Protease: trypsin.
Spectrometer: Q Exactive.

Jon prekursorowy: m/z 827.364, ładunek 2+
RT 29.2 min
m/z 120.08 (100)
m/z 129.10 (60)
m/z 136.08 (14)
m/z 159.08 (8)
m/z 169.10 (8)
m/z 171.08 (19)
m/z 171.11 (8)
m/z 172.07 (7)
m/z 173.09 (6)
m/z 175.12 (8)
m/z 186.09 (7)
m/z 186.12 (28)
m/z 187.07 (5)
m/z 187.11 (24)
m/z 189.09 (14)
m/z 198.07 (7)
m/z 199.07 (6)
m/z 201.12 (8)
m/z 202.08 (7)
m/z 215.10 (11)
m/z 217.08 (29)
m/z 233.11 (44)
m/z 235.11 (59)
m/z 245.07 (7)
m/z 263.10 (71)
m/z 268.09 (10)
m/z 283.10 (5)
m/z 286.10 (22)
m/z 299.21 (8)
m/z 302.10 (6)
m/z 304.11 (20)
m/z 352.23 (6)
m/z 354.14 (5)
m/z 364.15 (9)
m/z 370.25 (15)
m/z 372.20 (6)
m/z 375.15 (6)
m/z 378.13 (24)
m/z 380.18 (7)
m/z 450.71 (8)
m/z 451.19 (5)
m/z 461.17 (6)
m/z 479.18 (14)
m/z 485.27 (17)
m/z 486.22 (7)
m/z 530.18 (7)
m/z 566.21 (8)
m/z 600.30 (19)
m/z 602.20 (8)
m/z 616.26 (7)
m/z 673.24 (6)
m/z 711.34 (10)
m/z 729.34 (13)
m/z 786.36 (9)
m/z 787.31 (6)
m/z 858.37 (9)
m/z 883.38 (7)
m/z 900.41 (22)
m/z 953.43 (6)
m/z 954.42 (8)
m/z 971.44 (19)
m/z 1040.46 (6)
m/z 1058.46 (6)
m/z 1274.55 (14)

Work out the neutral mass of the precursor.
1652.713 Da, where the mass equals 2 times (m/z − 1.00728).

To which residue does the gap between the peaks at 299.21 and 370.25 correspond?
Difference 71.04, in line with alanine (A) (residue mass 71.04).

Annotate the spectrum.
233.11 y2 +DV
380.18 y3 +F
171.11 b2 +IG
299.21 b3 +K
370.25 b4 +A
485.27 b5 +D
600.30 b6 +D
729.34 b7 +E
786.36 b8 +G
900.41 b9 +N
450.71 b9^2
971.44 b10 +A
486.22 b10^2
1058.46 b11 +S
1274.55 b13 +TD
215.10 y2-H2O
352.23 b4-H2O
883.38 b9-NH3
953.43 b10-H2O
954.42 b10-NH3
1040.46 b11-H2O
286.10 internal STD-H2O
302.10 internal ADD
304.11 internal STD
364.15 internal TDF
375.15 internal ASTD
378.13 internal DFD
479.18 internal TDFD
120.08 immonium F

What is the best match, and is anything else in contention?
IGKADDEGNASTDFDV (near certain)

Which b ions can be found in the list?
b2, b3, b4, b5, b6, b7, b8, b9, b10, b11 and b13.

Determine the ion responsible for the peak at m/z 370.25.
m/z 370.25, ion b4, the first 4 residues (IGKA), charge 1+.

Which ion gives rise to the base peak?
Ion: immonium F. m/z: 120.08. Corresponds to the immonium ion of phenylalanine.